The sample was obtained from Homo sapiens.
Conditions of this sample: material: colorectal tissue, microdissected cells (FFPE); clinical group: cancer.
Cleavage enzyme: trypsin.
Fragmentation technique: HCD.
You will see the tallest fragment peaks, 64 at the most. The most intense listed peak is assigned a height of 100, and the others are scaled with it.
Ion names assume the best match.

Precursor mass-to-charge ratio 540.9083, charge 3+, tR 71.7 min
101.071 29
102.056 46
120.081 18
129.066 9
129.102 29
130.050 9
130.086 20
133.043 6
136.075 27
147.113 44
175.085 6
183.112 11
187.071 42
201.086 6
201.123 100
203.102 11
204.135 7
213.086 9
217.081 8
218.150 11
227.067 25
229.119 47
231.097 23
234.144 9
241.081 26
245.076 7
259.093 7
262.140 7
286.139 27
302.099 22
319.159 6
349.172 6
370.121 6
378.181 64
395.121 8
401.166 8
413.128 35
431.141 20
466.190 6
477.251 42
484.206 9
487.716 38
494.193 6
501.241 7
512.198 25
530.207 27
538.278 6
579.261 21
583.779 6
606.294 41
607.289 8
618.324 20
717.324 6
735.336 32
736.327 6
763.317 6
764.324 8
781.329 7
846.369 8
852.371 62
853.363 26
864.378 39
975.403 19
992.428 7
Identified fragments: 101.071 -> imm(Q), 102.056 -> a1, 129.102 -> y1-H2O, 130.086 -> y1-NH3, 133.043 -> imm(C(cam)), 147.113 -> y1, 187.071 -> GE internal, 201.123 -> y2-NH3, 217.081 -> a2, 218.150 -> y2, 227.067 -> b2-H2O, 229.119 -> EV internal, 231.097 -> EE-CO internal, 241.081 -> EE-H2O internal, 245.076 -> b2, 259.093 -> EE internal, 286.139 -> GEV internal, 302.099 -> b3, 378.181 -> y3, 401.166 -> DGEV internal, 413.128 -> b4-H2O, 431.141 -> b4, 477.251 -> y4, 487.716 -> y8-H2O 2+, 512.198 -> b5-H2O, 530.207 -> b5, 606.294 -> y5, 717.324 -> y6-H2O, 735.336 -> y6, 846.369 -> y7-H2O, 864.378 -> y7, 975.403 -> y8-NH3, 992.428 -> y8
Candidate sequences: {"EDGEVVQEEEVC[Carbamidomethyl]AK": 0.99}
Modifications: carbamidomethylation on C12 | Elemental formula: C65H105N17O29S | Error: +2.8 ppm | Protein: Cell death regulator Aven (AVEN, Q9NQS1) | Location: 315-328 | Species: Homo sapiens | Precursor neutral mass: 1619.703 Da | Residues the ladder does not order: E1-D2